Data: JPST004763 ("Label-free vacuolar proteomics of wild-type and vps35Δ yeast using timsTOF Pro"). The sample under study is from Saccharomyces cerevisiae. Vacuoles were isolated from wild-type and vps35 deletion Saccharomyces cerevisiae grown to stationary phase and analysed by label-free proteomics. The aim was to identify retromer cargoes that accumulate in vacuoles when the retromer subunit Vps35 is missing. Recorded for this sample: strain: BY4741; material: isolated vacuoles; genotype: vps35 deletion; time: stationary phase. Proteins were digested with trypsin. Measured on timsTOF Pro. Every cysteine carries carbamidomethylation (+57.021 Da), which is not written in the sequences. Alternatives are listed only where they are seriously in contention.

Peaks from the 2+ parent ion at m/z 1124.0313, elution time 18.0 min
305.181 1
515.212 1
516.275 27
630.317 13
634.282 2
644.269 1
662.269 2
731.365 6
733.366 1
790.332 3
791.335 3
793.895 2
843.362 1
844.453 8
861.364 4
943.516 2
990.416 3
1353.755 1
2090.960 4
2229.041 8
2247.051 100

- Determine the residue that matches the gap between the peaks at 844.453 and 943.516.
  The step is 99.063; valine (V) has residue mass 99.068 and matches it.

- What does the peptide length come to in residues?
  The peptide has 21 residues.

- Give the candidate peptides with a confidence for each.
  GVQDDFQAEADQVLTNPNTGK (very strong, 99%)

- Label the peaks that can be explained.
  m/z 305.181: y3
m/z 515.212: b5
m/z 516.275: y5
m/z 630.317: y6
m/z 634.282: a6
m/z 644.269: b6-H2O
m/z 662.269: b6
m/z 731.365: y7
m/z 790.332: b7
m/z 791.335: b7 M+1
m/z 843.362: b8-H2O
m/z 844.453: y8
m/z 861.364: b8
m/z 943.516: y9
m/z 990.416: b9
m/z 2090.960: y19
m/z 2247.051: precursor

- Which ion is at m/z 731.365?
  m/z 731.365 corresponds to y7, i.e. the last 7 residues (TNPNTGK), charge 1+.